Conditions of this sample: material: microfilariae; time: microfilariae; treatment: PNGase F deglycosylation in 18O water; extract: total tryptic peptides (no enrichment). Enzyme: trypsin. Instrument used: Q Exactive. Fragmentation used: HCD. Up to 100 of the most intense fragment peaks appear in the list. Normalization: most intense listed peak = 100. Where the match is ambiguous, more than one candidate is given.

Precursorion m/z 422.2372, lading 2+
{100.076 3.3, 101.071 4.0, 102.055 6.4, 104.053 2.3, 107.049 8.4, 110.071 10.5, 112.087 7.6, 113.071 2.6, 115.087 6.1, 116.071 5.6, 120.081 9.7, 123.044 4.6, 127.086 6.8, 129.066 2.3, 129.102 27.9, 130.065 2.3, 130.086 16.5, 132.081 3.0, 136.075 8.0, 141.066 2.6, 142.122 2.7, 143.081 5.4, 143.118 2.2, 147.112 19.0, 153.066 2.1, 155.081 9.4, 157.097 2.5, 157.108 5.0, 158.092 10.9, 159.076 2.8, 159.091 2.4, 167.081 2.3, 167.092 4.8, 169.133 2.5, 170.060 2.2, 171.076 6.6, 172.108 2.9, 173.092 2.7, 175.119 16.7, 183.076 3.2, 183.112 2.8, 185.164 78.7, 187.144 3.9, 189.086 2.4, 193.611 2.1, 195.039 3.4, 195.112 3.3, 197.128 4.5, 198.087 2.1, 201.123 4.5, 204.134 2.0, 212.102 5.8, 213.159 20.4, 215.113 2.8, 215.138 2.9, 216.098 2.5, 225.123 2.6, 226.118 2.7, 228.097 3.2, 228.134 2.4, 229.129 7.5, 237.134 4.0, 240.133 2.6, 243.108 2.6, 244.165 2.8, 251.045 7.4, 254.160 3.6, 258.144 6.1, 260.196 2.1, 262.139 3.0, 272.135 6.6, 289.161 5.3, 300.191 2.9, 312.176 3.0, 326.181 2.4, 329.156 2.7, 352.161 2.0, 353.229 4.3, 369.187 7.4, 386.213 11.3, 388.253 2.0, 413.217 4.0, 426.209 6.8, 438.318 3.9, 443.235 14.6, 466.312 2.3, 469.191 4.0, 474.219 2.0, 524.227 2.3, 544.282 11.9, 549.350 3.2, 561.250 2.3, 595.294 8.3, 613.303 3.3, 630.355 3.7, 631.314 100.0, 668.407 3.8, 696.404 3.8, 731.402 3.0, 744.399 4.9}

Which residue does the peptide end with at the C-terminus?
R, arginine.

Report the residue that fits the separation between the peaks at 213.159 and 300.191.
Here the gap is 87.032, a match for serine (S) with its residue mass of 87.032.

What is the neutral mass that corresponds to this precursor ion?
Subtract 1.00728 from the m/z and multiply the result by 2: 842.460 Da.

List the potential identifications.
VISTGPGGR (0.99)

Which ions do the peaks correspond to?
112.087	imm. R-NH3
127.086	int(GP-CO)
141.066	int(TG-H2O)
155.081	int(GP)
157.108	y1-H2O
158.092	y1-NH3
159.076	int(TG)
171.076	int(ST-H2O)
175.119	y1
183.112	int(IS-H2O)
185.164	a2
189.086	int(ST)
193.611	y4 2+
201.123	int(IS)
212.102	int(GPG)
213.159	b2
215.113	y2-NH3
272.135	y3-NH3
289.161	y3
300.191	b3
369.187	y4-NH3
386.213	y4
426.209	y5-NH3
443.235	y5
544.282	y6
613.303	y7-H2O
631.314	y7
744.399	y8

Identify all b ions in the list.
b2 and b3.